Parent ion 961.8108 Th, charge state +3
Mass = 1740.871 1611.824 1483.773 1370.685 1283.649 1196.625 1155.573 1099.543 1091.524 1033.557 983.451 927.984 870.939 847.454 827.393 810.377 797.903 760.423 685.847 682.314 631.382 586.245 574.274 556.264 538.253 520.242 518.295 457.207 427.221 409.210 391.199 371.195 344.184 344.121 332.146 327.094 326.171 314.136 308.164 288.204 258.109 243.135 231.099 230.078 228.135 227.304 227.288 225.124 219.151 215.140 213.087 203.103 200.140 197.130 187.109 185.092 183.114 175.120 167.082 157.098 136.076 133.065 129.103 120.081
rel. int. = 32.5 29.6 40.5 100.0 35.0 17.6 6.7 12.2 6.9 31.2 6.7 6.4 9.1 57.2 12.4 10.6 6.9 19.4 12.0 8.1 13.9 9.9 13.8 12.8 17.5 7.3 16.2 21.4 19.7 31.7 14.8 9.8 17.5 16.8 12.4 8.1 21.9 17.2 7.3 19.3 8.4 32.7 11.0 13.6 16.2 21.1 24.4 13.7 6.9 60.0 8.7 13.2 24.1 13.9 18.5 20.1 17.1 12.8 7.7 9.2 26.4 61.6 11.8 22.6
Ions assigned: 175.120: y1, 288.204: y2, 518.295: y4, 631.382: y5, 760.423: y6, 847.454: y7, 1033.557: y8, 1196.625: y9, 1283.649: y10, 1370.685: y11, 685.847: y11++, 1483.773: y12, 1611.824: y13, 1740.871: y14, 870.939: y14++, 1155.573: y19++, 243.135: b2, 344.184: b3, 574.274: b5, 797.903: y13-NH3++, 225.124: b2-H2O, 326.171: b3-H2O, 427.221: b4-H2O, 556.264: b5-H2O, 215.140: a2, 185.092: int. TT-H2O, 200.140: int. NI-CO, 203.103: int. TT, 213.087: int. TE-H2O, 228.135: int. NI, 230.078: int. DN, 231.099: int. TE, 258.109: int. EQ, 314.136: int. TTE-H2O, 332.146: int. TTE, 344.121: int. DNN, 371.195: int. IEQ, 457.207: int. IDNN, 136.076: imm(Y)
Shortlist:
  ELTTEIDNNIEQISSYK(cm)SEITELR | favoured, 75%
  something unlisted | outside chance, 25%
Observed mass: 2882.411 Da

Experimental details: Sample: Arabidopsis thaliana. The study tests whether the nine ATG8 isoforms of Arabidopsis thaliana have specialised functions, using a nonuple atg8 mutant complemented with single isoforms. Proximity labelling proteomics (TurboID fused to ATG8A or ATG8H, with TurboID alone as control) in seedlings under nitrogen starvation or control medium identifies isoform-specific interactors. Seedlings in ½ MS or nitrogen-free ½ MS overnight, 50 µM biotin 1 h; streptavidin pull-down, on-bead trypsin digestion; nanoLC C18 120 min gradient, Orbitrap Exploris 480 DDA with FAIMS (CV −45/−60/−75 V). Recorded for this sample: strain: Col-0; material: seedlings, 7-day-old; extract: streptavidin pull-down of biotinylated proteins, on-bead trypsin digest. The digesting enzyme was trypsin. MS2 spectra: HCD, acquired on Orbitrap Exploris 480.